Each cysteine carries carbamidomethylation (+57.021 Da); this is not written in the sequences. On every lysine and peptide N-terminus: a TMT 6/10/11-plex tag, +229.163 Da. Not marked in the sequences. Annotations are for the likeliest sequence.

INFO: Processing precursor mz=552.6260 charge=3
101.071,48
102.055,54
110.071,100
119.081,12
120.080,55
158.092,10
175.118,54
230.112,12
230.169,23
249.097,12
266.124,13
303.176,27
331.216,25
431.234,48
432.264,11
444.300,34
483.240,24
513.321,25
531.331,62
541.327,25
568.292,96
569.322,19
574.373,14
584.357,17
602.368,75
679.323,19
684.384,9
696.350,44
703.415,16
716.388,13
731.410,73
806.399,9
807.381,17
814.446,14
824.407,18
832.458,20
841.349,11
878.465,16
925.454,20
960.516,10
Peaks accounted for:
175.118: y(1) +R
303.176: y(2) +Q
431.234: y(3) +Q
568.292: y(4) +H
696.350: y(5) +Q
824.407: y(6) +Q
925.454: y(7) +T
331.216: b(1) +T
444.300: b(2) +L
531.331: b(3) +S
602.368: b(4) +A
731.410: b(5) +E
832.458: b(6) +T
960.516: b(7) +Q
158.092: y(1)-NH3
679.323: y(5)-NH3
807.381: y(6)-NH3
513.321: b(3)-H2O
584.357: b(4)-H2O
814.446: b(6)-H2O
574.373: a(4)
703.415: a(5)
230.112: int. TQ
266.124: int. QH
101.071: Q immonium
102.055: E immonium
110.071: H immonium
230.169: tag ion
Ranking:
#1 TLSAETQQHQQR (confidence 0.99)
PTMs: only the fixed ones
Mass error: -1.7 ppm
Share of listed intensity explained: 82%
Bond coverage: 11 of 11
Observed mass: 1654.856 Da
Order taken from the database: none

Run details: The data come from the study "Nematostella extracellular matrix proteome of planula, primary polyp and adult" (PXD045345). Sample organism: Nematostella vectensis. Sample details: material: decellularized mesoglea (extracellular matrix). The peptides come from proteins digested with trypsin. The instrument was Q Exactive.